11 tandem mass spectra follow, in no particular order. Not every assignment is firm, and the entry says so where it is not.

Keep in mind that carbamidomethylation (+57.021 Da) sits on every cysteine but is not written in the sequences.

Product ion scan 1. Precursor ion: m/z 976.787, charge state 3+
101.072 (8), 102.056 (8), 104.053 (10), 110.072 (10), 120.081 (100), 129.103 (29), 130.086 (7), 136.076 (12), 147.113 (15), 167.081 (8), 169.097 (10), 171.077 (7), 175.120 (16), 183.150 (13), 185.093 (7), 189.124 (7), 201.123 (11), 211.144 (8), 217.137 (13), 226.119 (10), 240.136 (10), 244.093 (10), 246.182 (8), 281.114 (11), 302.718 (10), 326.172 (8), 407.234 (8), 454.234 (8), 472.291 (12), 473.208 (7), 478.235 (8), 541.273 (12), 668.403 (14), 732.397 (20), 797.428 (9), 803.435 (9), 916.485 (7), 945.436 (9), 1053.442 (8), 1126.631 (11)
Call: MLDNKDEVLTTMAGS(ph)FGYAAPEVM(ox)LK with an M+1 precursor
Reliability: speculative, 30%
Close rivals: MLDNKDEVLTT(ph)MAGSFGYAAPEVM(ox)LK with an M+1 precursor - speculative, 10%; MLDNKDEVLT(ph)TMAGSFGYAAPEVM(ox)LK with an M+1 precursor - speculative, 10%; MLDNKDEVLTTMAGSFGY(ph)AAPEVM(ox)LK with an M+1 precursor - speculative, 5%
Positional isomers that this scan does not fully resolve.
What each peak is, assuming the first:
102.056  immonium E
104.053  immonium M
120.081  immonium F
129.103  y1-H2O
130.086  y1-NH3
136.076  immonium Y
147.113  y1
217.137  a2
240.136  AAP internal
326.172  PEV internal
407.234  y3
473.208  PEVM(ox) internal
668.403  y6-CH4SO
732.397  y6
803.435  y7
945.436  b8

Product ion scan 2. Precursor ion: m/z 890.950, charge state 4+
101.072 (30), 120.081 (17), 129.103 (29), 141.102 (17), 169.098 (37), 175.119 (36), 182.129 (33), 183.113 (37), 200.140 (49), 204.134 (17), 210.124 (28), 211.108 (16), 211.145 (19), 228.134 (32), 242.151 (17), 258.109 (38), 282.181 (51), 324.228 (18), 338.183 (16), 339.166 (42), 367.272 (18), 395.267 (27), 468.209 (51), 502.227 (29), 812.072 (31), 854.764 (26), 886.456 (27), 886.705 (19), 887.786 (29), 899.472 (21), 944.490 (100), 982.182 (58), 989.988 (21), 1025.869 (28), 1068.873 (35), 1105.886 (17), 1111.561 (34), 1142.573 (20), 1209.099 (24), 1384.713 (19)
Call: QVQEMLGLVQ(deam)PAMRPGMPMQQPGRPFPAGPASR
Reliability: speculative, 20%
Close rivals: QVQEMLGLVQPAMRPGMPMQQPGRPFPAGPASR with an M+1 precursor - speculative, 15%
What each peak is, assuming the first:
101.072  a1
120.081  immonium F
175.119  y1
200.140  a2
210.124  b2-H2O
211.108  b2-NH3
228.134  b2
338.183  b3-H2O
339.166  b3-NH3
468.209  b4-NH3
812.072  y23(3+)
899.472  b8
989.988  y19(2+)
1209.099  y23-NH3(2+)

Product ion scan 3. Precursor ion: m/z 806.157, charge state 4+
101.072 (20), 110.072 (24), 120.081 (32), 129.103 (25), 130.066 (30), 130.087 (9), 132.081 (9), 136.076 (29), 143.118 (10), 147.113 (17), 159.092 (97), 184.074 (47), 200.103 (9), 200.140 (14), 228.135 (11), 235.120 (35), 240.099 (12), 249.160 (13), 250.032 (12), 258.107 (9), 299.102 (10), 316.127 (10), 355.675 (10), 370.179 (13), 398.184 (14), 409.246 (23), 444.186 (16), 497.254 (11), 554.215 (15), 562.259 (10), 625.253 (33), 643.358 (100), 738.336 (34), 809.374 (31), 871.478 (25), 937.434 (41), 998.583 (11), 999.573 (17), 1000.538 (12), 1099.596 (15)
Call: AACHNALAQWEQVVADTTAALKLDPHYVK with an M+1 precursor
Reliability: fair, 70%
Close rivals: AACHNALAQWEQ(deam)VVADTTAALKLDPHYVK - speculative, 20%
The 1 Da shift has two readings: isotope or deamidation.
Protein's organism: Neurospora crassa
What each peak is, assuming the first:
101.072  immonium Q
110.072  immonium H
129.103  y1-H2O
130.087  y1-NH3
136.076  immonium Y
147.113  y1
159.092  immonium W
200.103  AQ internal
200.140  QV-CO internal
228.135  QV internal
235.120  PH internal
240.099  EQ-H2O internal
258.107  EQ internal
398.184  PHY internal
409.246  y3
444.186  QWE internal
497.254  PHYV internal
554.215  b5
562.259  b10(2+)
625.253  b6
643.358  y5
738.336  b7
809.374  b8
871.478  y7
937.434  b9
999.573  y8

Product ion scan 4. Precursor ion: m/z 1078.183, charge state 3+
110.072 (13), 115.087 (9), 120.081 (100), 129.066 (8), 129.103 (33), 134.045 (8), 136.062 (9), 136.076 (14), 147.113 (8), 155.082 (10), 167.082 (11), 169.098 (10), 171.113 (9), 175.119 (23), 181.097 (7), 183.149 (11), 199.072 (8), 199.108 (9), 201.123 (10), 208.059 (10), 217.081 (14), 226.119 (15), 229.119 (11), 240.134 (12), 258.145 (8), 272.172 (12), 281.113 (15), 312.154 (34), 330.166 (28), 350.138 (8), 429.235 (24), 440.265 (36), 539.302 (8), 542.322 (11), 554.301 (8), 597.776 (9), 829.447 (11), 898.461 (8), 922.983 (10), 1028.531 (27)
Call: DTLVLISDFYKPQTSDDVPTS(ph)PATDAVQK with an M+1 precursor
Reliability: fair, 80%
What each peak is:
120.081  immonium F
129.103  y1-H2O
136.076  immonium Y
147.113  y1
169.098  PA internal
171.113  AV internal
181.097  PT-H2O internal
199.072  b2-H2O
199.108  PT internal
201.123  IS internal
217.081  b2
226.119  PQ internal
258.145  y2-NH3
312.154  b3-H2O
330.166  b3
350.138  SDF internal
429.235  b4
542.322  b5
597.776  y11(2+)
829.447  y8
898.461  y9-H3PO4

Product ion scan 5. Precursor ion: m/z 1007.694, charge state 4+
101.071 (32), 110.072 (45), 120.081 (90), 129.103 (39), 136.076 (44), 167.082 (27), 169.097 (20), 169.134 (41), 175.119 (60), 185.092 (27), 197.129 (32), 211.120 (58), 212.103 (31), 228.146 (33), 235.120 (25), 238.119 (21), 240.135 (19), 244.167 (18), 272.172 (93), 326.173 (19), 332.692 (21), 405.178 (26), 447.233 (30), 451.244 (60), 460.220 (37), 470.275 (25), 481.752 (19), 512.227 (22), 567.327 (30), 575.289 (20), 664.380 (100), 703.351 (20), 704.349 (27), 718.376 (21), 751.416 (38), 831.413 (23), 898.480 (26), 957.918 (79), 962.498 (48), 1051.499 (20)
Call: ARPGS(ph)PSSPHIGLGVMS(ph)PTHDGGIYNDNGYQQQSANR with an M+2 precursor
Reliability: speculative, 25%
Close rivals: ARPGS(ph)PSS(ph)PHIGLGVMSPTHDGGIYNDNGYQQQSANR with an M+2 precursor - speculative, 15%; ARPGSPSS(ph)PHIGLGVMS(ph)PTHDGGIYNDNGYQQQSANR with an M+2 precursor - speculative, 5%
Positional isomers that this scan does not fully resolve.
What each peak is, assuming the first:
101.071  immonium Q
110.072  immonium H
136.076  immonium Y
175.119  y1
211.120  b2-NH3
228.146  b2
447.233  y4
451.244  b5-H3PO4
575.289  y5
703.351  y6
704.349  y6 M+1
831.413  y7
1051.499  y9

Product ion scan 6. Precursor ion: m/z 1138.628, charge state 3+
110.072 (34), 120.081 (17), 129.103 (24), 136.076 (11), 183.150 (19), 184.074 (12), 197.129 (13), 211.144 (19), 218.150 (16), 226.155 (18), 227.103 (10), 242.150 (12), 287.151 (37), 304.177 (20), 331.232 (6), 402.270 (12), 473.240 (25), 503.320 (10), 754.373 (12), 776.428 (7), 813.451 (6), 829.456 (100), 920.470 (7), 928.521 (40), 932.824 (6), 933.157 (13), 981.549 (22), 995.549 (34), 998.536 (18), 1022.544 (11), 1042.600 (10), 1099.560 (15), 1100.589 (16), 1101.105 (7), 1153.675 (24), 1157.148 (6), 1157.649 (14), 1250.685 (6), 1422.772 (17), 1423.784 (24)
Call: FRPLSLDVPKPLFDVAGHPIIWHCLTAIAK with an M+2 precursor
Reliability: good, 90%
Modified residues: only the fixed ones
Elemental formula: C162H251N41O38S
Protein's organism: Neurospora crassa
What each peak is:
110.072  immonium H
120.081  immonium F
129.103  y1-H2O
183.150  PL-CO internal
197.129  VP internal
211.144  PL internal
218.150  y2
226.155  PK internal
287.151  b2-NH3
304.177  b2
331.232  y3
402.270  y4
473.240  PLFD internal
503.320  y5
776.428  y7
813.451  b14(2+)
829.456  b7
928.521  b8
995.549  b18(2+)
1099.560  y9
1153.675  b10
1157.148  b21(2+)
1157.649  b21(2+) M+1
1422.772  y12
1423.784  y12 M+1

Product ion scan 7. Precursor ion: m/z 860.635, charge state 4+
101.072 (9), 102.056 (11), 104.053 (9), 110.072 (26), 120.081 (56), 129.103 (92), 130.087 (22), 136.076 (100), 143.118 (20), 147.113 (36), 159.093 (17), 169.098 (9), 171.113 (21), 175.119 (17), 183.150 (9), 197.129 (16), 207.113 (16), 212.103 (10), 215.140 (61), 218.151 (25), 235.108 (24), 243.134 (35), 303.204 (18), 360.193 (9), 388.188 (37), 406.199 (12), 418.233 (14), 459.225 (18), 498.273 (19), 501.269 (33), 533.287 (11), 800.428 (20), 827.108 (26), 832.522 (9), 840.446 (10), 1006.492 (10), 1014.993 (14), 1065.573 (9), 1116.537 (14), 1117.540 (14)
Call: ELYAVATDEDGFPNHDLNDLDTRPAS(ph)PGEAK with an M+2 precursor
Reliability: tentative, 50%
Close rivals: ELYAVATDEDGFPNHDLNDLDT(ph)RPASPGEAK with an M+2 precursor - speculative, 5%
Positional isomers that this scan does not fully resolve.
What each peak is, assuming the first:
102.056  a1
110.072  immonium H
120.081  immonium F
129.103  y1-H2O
130.087  y1-NH3
136.076  immonium Y
143.118  AV-CO internal
147.113  y1
169.098  PA internal
171.113  AV internal
207.113  YA-CO internal
212.103  PN internal
215.140  a2
218.151  y2
235.108  YA internal
243.134  b2
388.188  b3-H2O
406.199  b3
459.225  b4-H2O
498.273  y10-H3PO4(2+)
501.269  y5
1014.993  y19-H3PO4(2+)

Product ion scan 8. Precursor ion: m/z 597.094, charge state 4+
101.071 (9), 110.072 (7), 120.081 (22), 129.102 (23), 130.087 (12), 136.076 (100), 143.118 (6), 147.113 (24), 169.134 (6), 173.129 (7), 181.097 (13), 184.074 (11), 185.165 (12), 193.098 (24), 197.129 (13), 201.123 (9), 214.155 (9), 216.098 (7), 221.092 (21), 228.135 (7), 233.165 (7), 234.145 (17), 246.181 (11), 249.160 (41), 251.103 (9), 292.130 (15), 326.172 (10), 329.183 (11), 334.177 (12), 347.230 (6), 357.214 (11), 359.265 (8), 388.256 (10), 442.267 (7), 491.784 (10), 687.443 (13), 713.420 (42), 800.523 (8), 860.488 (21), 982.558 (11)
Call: LYQLNPDRIKDEVITNILVK with an M+1 precursor
Reliability: fair, 80%
Close rivals: LYQLN(deam)PDRIKDEVITNILVK - speculative, 5%
The 1 Da shift has two readings: isotope or deamidation.
Protein's organism: Neurospora crassa
What each peak is, assuming the first:
101.071  immonium Q
129.102  y1-H2O
130.087  y1-NH3
136.076  immonium Y
147.113  y1
246.181  y2
249.160  a2
329.183  ITN internal
357.214  IKD internal
359.265  y3
442.267  ITNI internal
687.443  y6
800.523  y7

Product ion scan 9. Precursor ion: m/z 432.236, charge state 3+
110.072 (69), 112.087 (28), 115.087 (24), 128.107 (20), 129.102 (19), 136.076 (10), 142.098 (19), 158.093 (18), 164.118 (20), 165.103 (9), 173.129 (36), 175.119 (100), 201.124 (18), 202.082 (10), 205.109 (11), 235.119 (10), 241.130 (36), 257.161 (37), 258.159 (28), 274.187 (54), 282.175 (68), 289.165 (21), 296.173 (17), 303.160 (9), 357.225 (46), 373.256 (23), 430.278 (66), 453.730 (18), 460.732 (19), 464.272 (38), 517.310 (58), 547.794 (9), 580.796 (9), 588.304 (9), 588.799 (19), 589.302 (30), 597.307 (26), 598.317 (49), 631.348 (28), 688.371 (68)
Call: VTRPH(ox)GNSGVVR
Reliability: tentative, 60%
Close rivals: VTRP(ox)HGNSGVVR - speculative, 15%
Positional isomers that this scan does not fully resolve.
What each peak is, assuming the first:
110.072  immonium H
112.087  immonium R-NH3
158.093  y1-NH3
173.129  a2
175.119  y1
201.124  b2
202.082  NS internal
257.161  y2-NH3
274.187  y2
357.225  b3
373.256  y3
430.278  y4
517.310  y5
547.794  y10(2+)
598.317  y11(2+)
631.348  y6
688.371  y7

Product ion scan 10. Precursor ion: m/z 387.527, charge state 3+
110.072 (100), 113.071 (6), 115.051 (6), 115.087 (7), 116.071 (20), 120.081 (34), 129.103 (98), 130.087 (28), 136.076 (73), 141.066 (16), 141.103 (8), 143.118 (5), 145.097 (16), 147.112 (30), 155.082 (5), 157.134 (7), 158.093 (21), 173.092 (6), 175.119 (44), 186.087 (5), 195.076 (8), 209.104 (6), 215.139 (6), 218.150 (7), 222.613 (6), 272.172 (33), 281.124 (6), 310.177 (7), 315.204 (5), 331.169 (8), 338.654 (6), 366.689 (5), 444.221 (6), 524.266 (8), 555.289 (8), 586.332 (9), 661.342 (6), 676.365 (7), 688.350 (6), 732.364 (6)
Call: NAATAAHE(me)AYK
Reliability: good, 85%
Modified residues: methylation on E8
Elemental formula: C50H77N15O17
Protein's organism: Neurospora crassa
What each peak is:
110.072  immonium H
129.103  y1-H2O
130.087  y1-NH3
136.076  immonium Y
145.097  AT-CO internal
147.112  y1
155.082  AT-H2O internal
158.093  a2
173.092  AT internal
186.087  b2
209.104  AH internal
281.124  HE(me) internal
310.177  y2
331.169  y5(2+)
366.689  y6(2+)
444.221  y8-NH3(2+)
524.266  y4
661.342  y5
732.364  y6

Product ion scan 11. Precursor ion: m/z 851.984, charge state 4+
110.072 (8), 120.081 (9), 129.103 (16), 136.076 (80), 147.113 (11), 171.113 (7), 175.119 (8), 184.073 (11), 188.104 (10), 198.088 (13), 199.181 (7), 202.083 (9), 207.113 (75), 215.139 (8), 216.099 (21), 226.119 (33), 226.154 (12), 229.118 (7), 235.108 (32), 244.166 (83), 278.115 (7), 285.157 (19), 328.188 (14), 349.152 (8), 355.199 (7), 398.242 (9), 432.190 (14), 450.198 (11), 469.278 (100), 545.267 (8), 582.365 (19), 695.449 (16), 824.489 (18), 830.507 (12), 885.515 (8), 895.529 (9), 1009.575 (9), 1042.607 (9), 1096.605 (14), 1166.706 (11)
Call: AYNTLNGLLIDNRPVKVEVVVSNAELIPQPK with an M+1 precursor
Reliability: fair, 65%
Close rivals: AYNTLN(deam)GLLIDNRPVKVEVVVSNAELIPQPK - speculative, 20%
The 1 Da shift has two readings: isotope or deamidation.
Protein's organism: Neurospora crassa
What each peak is, assuming the first:
129.103  y1-H2O
136.076  immonium Y
147.113  y1
171.113  GL internal
184.073  SN-H2O internal
188.104  NT-CO internal
198.088  NT-H2O internal
202.083  SN internal
207.113  a2
215.139  TL internal
216.099  NT internal
226.119  PQ internal
226.154  y2-H2O
229.118  ID internal
235.108  b2
244.166  y2
278.115  YN internal
285.157  LNG internal
328.188  VEV internal
349.152  b3
355.199  y3-NH3
398.242  LNGL internal
432.190  b4-H2O
450.198  b4
469.278  y4
545.267  b5-H2O
582.365  y5
695.449  y6
824.489  y7
895.529  y8
1009.575  y9
1042.607  y19-H2O(2+)
1096.605  y10

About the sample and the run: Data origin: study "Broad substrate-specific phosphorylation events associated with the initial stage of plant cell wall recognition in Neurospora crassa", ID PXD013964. The biological source of the sample is Neurospora crassa. The peptides come from proteins digested with trypsin. Data were collected on Q Exactive.